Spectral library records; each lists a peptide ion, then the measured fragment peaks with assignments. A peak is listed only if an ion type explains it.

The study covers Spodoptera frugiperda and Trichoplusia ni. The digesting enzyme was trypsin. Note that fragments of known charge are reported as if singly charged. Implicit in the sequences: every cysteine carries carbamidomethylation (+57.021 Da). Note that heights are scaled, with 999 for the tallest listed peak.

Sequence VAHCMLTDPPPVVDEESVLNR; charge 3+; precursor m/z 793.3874
175.119 92 y1+
197.129 65 internal-PV
215.140 103 internal-LT
588.348 74 y5+
599.245 124 b5+
677.354 286 y12++
712.333 73 b6+
717.390 98 y6+
725.885 113 y13++
846.432 256 y7+
910.390 210 b8-H2O+
928.404 500 b8+
961.462 363 y8+
1025.454 210 b9+
1060.525 384 y9+
1159.597 339 y10+
1256.655 999 y11+
1353.718 102 y12+
ID confidence: 0.99